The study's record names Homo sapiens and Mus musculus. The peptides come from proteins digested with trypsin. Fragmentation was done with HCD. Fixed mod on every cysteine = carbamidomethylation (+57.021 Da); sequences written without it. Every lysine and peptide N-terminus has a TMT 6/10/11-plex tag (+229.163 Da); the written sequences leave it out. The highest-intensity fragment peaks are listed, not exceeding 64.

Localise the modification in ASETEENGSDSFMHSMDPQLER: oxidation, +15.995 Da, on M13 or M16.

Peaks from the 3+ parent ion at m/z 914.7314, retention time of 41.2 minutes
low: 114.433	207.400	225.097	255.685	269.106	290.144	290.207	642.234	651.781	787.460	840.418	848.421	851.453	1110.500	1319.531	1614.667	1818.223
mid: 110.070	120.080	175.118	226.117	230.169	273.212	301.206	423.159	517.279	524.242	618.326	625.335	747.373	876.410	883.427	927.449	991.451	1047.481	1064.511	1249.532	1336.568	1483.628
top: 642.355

The modified residue is M16: ASETEENGSDSFMHSM[+15.9949]DPQLER. The fragment evidence, y8 at 991.451 and b13 at 1614.667, agrees with M16 but not with M13.

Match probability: 0.98
Peak assignments:
110.070,imm H
120.080,imm F
175.118,y1
225.097,int(HS)
226.117,int(PQ)
230.169,tag ion
269.106,int(MH)
273.212,a1
301.206,b1
517.279,b3
618.326,b4
625.335,y5-NH3
642.355,y5
747.373,b5
840.418,y7-CH4SO
848.421,a6
876.410,b6
927.449,y8-CH4SO
991.451,y8
1047.481,b8
1064.511,y9-CH4SO
1110.500,y9-H2O
1249.532,b10
1319.531,b11-NH3
1336.568,b11
1483.628,b12
1614.667,b13